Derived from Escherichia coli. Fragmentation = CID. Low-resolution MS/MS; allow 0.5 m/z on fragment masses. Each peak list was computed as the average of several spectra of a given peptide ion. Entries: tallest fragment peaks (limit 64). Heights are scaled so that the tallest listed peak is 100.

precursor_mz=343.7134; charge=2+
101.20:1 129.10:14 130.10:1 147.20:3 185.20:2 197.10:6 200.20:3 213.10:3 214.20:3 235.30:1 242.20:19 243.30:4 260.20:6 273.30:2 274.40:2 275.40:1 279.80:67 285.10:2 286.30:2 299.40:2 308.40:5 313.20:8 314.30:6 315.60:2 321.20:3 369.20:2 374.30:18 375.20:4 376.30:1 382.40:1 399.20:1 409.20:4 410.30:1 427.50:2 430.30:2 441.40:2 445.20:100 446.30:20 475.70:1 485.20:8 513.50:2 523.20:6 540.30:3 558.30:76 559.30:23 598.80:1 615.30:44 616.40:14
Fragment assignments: y1 = 147.20, y2 = 260.20, y3 = 374.30, y4 = 445.20, y5 = 558.30, y5^2 = 279.80, y6 = 615.30, y6^2 = 308.40, b2 = 129.10, b3 = 242.20, b4 = 313.20, b6 = 540.30, b5-H2O = 409.20, b6-NH3 = 523.20, y3 M+1 = 375.20, y4 M+1 = 446.30, y5 M+1 = 559.30, y6 M+1 = 616.40
Likeliest peptide: AGLANLK 0.99
Modifications: none | Formula: C30H55N9O9 | Calculated mass: 685.4123 Da | Intensity explained: 86% | Protein match: UDP-N-acetylmuramoyl-tripeptide--D-alanyl-D-alanine ligase (murF, P11880)